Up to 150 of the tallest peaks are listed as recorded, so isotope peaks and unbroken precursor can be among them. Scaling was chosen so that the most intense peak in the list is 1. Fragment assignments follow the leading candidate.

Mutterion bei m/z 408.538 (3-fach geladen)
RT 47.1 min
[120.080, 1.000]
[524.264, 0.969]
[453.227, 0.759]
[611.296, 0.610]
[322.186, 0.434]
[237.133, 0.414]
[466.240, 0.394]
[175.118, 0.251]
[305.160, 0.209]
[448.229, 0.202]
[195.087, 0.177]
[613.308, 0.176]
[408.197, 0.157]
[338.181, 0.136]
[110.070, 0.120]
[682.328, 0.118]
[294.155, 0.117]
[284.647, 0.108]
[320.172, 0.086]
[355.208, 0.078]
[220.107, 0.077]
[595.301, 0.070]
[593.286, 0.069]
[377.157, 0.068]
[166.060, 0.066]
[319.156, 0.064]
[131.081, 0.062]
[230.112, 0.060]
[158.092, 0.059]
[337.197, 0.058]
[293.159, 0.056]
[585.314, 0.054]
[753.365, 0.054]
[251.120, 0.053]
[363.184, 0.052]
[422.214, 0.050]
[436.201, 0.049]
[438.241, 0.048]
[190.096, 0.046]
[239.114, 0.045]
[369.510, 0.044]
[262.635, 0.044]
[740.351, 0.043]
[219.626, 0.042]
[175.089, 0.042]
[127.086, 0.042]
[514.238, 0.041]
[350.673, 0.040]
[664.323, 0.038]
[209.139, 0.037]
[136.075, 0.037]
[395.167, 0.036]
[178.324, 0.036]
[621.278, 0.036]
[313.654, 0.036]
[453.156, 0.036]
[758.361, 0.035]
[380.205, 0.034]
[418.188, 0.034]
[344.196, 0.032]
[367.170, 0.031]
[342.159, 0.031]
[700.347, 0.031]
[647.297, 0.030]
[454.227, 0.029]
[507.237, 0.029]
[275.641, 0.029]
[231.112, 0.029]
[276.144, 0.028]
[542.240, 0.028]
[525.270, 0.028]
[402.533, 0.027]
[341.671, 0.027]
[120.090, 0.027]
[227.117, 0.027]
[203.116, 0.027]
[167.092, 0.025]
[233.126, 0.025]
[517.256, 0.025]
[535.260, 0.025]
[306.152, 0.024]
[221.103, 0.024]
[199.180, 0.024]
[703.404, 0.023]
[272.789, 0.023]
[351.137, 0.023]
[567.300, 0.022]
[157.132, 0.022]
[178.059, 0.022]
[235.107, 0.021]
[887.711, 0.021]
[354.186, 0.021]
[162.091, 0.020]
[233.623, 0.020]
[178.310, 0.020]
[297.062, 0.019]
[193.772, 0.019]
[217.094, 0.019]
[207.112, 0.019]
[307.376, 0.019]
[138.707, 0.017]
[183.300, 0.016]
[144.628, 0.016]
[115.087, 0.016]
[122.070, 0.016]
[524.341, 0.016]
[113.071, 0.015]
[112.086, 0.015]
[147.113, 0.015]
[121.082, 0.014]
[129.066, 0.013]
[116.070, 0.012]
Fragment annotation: 120.080 -> imm F, 524.264 -> y4, 453.227 -> y3, 611.296 -> y5, 322.186 -> y2, 237.133 -> b2, 466.240 -> b4, 175.118 -> y1, 305.160 -> y2-NH3, 448.229 -> b4-H2O, 613.308 -> b5, 338.181 -> b3, 110.070 -> imm H, 682.328 -> b6-H2O, 320.172 -> b3-H2O, 595.301 -> b5-H2O, 593.286 -> y5-H2O, 230.112 -> int TQ, 158.092 -> y1-NH3, 585.314 -> a5, 753.365 -> b7-H2O, 436.201 -> y3-NH3, 239.114 -> int HT, 262.635 -> y4^2, 740.351 -> y6-H2O, 514.238 -> int HTQF, 350.673 -> b6^2, 209.139 -> a2, 758.361 -> y6, 367.170 -> int HTQ, 342.159 -> b6-NH3^2, 700.347 -> b6, 454.227 -> y3+i, 507.237 -> y4-NH3, 525.270 -> y4+i, 402.533 -> precursor-H2O^3, 341.671 -> b6-H2O^2, 227.117 -> y3^2, 306.152 -> y5^2, 221.103 -> int HT-H2O, 235.107 -> int FS, 233.623 -> b4^2, 207.112 -> int FS-CO, 112.086 -> imm R-NH3, 121.082 -> imm F+i
Interpretation: VHTQFSAMFR
Est. probability: 99%
Modified residues: none | Monoisotopic mass: 1222.5917 Da | Bonds covered: 8 of 9

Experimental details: Species in the dataset: Yarrowia lipolytica and Rhodotorula toruloides. Experimental condition: strain: IFO0880; material: cells; method: label-free data-dependent acquisition, Orbitrap Fusion Lumos. Proteolytic enzyme: trypsin. The method of fragmentation was HCD.